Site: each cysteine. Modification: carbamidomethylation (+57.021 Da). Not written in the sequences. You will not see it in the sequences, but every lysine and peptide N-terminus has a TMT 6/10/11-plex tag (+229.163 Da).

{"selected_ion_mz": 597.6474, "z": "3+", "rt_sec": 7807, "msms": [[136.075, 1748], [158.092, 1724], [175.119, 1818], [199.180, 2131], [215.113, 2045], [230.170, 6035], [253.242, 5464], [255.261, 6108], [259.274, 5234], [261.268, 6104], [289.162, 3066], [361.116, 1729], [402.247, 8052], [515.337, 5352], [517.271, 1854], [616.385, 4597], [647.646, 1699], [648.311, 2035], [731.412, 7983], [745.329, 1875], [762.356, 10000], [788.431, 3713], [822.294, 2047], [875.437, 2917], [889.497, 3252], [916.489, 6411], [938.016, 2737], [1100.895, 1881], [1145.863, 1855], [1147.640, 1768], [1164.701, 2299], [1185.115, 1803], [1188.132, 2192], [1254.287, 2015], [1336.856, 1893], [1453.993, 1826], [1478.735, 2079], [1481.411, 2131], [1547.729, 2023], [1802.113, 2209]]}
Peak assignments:
ion	m/z
y1 +R	175.119
y3 +GG	289.162
y4 +I	402.247
y5 +D	517.271
y6 +M	648.311
y7 +N	762.356
y8 +I	875.437
b3 +ATL	515.337
b4 +T	616.385
b5 +D	731.412
b6 +G	788.431
b7 +Q	916.489
y1-NH3	158.092
y2-NH3	215.113
y7-NH3	745.329
NMD internal	361.116
tag ion	230.170
Proposed sequence: ATLTDGQINMDIGGR
Match probability: 99%
Mods: only the fixed ones
Formula: C71[13C]4H128N21[15N]O26S
Precursor error: +0.5 ppm
Precursor neutral mass: 1789.920 Da
Order taken from the database: A1-L3

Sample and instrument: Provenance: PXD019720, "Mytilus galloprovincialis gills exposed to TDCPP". Taxon: Mytilus galloprovincialis. Sample details: run type: fraction series; material: gills; mixed conditions: control, solvent control (acetone) and TDCPP 10 µg/L at 7 and 28 days; extract: high pH reversed-phase peptide fraction; fraction: fraction 4. Protein digestion was performed with trypsin. Spectra from LTQ Orbitrap Elite.